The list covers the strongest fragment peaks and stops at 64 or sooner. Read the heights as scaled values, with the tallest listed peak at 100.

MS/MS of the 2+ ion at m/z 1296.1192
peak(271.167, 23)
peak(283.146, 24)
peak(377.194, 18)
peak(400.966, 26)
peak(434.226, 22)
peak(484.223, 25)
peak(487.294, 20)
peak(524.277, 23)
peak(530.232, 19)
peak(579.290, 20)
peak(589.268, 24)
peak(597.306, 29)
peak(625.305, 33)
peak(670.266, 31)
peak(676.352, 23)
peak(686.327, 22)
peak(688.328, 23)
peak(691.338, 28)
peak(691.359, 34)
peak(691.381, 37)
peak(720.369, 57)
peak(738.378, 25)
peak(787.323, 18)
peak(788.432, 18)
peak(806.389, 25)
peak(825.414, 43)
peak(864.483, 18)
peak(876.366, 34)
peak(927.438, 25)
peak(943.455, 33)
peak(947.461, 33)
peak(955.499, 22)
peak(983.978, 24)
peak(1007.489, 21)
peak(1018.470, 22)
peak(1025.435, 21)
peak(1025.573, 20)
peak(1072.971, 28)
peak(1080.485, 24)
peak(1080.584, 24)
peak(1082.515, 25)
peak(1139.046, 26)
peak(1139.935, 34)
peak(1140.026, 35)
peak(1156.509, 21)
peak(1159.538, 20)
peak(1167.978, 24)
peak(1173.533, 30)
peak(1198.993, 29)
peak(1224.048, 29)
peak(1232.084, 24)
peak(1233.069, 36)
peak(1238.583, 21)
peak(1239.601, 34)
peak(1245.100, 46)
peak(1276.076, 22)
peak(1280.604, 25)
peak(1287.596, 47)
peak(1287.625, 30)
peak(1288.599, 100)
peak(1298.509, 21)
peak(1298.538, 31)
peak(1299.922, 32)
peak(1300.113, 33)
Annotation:
b6-H2O	720.369
precursor-NH3^2	1287.596
b7	825.414
y7	691.359
b5	625.305
y9	943.455
a5	597.306
y21^2	1139.046
y8	806.389
b6	738.378
y18^2	927.438
y19^2	983.978
y4	434.226
b9-H2O	1007.489
ID: NSIFYLSEAMGVAQHHDAVSGTEK
Posterior probability: 0.90
Chemical formula: C112H171N31O38S | Monoisotopic mass: 2590.2122 Da | Precursor error: +4.5 ppm | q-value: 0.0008 | Precursor neutral mass: 2590.224 Da | Residues the ladder does not order: N1-I3, F4-Y5, E8-H15, A18-S20, G21-K24

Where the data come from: This sample is of Adineta vaga origin. Recorded for this sample: material: whole animal soluble protein extract. For digestion, trypsin was used. The peptides were measured on timsTOF Pro.